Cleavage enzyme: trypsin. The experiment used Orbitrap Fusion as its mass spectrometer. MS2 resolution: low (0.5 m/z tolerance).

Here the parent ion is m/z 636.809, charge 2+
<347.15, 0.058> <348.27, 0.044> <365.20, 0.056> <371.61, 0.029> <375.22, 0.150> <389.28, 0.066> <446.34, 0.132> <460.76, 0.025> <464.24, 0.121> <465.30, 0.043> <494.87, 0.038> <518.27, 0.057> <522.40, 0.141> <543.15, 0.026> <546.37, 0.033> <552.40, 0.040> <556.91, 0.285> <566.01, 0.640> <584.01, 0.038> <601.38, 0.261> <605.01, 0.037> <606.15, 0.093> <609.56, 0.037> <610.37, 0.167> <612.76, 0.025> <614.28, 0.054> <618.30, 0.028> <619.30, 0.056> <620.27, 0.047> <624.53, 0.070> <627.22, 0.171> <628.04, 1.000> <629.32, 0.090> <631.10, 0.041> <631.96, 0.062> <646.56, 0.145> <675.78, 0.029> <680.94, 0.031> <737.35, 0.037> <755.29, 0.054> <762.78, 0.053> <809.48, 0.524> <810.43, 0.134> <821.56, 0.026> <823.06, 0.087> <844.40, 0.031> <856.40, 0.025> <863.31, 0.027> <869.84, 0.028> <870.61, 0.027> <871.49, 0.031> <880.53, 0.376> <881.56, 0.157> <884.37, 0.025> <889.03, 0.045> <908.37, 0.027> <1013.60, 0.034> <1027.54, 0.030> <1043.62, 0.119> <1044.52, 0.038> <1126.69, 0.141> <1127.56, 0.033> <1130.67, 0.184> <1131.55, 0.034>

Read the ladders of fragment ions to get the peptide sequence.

A precursor at m/z 636.809 with charge 2+ means a neutral mass of 1271.603 Da.

y ions read from the C-terminal end; the starting point is water plus a proton (19.018):
y? 389.28: +370.26 = unidentified residues
y? 518.27: +128.99 = E
y? 646.56: +128.29 = K/Q
y? 809.48: +162.92 = Y
y? 880.53: +71.05 = A
y? 1043.62: +163.09 = Y
y? 1130.67: +87.05 = S
What remains between the final y ion and the whole peptide (MH+)? 141.94 = a mass that would fit A + A

Reading from the N-terminal end, the b series starts at a proton (1.007):
b? 464.24: +463.23 = unidentified residues
b? 627.22: +162.98 = Y
b? 884.37: +257.15 = a gap (could be A + W, or C(+57.02) + P, or E + K/Q, or R + T, in either order)
b? 1013.60: +129.23 = E
b? 1126.69: +113.09 = L/I
Whole peptide (MH+, less water) minus the last b ion: 127.91 = K/Q

Partial sequence: <141.94>SYAY(K/Q)EEL(K/Q). Mass does not tell L from I, so L stands for either.

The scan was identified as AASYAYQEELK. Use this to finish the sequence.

- AA: calculated 142.074, observed 141.94
Total: 1271.603 Da calculated, 1271.603 Da from the precursor.

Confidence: confident
Peaks accounted for:
m/z 365.20: a4
m/z 375.22: b4-H2O
m/z 389.28: y3
m/z 446.34: b5-H2O
m/z 464.24: b5
m/z 465.30: b5 iso1
m/z 518.27: y4
m/z 522.40: y8++
m/z 556.91: y9-H2O++
m/z 566.01: y9++
m/z 601.38: y10++
m/z 627.22: b6
m/z 628.04: prec-H2O++
m/z 629.32: y5-NH3
m/z 646.56: y5
m/z 737.35: b7-H2O
m/z 809.48: y6
m/z 810.43: y6 iso1
m/z 880.53: y7
m/z 881.56: y7 iso1
m/z 884.37: b8
m/z 1013.60: b9
m/z 1043.62: y8
m/z 1044.52: y8 iso1
m/z 1126.69: b10
m/z 1127.56: b10 iso1
m/z 1130.67: y9
m/z 1131.55: y9 iso1